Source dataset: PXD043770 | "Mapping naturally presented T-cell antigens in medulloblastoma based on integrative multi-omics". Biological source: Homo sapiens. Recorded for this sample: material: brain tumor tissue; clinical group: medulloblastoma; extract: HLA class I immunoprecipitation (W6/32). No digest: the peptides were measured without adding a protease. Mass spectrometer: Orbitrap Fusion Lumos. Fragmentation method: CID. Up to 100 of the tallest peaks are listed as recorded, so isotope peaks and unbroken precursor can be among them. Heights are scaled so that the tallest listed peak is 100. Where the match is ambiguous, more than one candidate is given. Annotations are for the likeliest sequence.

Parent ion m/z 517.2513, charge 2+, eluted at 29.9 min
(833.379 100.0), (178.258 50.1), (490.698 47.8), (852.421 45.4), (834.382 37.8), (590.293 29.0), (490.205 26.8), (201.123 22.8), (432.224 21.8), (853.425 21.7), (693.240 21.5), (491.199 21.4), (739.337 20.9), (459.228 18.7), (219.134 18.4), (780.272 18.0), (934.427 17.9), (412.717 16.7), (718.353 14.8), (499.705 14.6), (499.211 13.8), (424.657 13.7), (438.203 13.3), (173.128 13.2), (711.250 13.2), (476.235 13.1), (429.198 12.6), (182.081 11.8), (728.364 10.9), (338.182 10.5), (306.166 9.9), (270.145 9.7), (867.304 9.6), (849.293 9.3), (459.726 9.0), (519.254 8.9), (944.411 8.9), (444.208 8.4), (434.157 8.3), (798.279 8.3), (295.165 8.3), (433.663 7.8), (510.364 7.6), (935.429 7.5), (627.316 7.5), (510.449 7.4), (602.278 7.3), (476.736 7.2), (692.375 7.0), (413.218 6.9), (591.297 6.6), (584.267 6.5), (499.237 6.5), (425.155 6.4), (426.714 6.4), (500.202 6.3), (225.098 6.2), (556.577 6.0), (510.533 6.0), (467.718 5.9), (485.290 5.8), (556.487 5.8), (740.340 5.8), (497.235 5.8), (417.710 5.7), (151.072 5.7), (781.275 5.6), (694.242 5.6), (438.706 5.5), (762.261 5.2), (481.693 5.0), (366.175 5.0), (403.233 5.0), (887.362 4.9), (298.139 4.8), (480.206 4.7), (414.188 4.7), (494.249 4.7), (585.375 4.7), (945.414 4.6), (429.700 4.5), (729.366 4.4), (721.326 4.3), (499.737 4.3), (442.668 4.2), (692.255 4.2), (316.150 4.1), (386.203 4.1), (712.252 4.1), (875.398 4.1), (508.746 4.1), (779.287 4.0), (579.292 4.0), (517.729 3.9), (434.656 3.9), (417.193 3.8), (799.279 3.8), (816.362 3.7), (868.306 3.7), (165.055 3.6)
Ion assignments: 182.081 [y1 +Y]; 295.165 [y2 +L]; 432.224 [y3 +H]; 590.293 [y5 +TG]; 934.427 [y8 +SQE]; 467.718 [y8++]; 444.208 [b4]; 602.278 [b6 +TG]; 739.337 [b7 +H]; 852.421 [b8 +L]; 426.714 [b8++]; 298.139 [b3-NH3]; 584.267 [b6-H2O]; 721.326 [b7-H2O]; 417.710 [b8-H2O++]; 591.297 [y5 isotope]; 740.340 [b7 isotope]; 853.425 [b8 isotope]; 935.429 [y8 isotope]
Peptide: VSQETGHLY
Confidence: 0.60
Competing matches: VSEQTGHLY (0.30)
These differ by one swap of neighbours.
Neutral mass: 1032.488 Da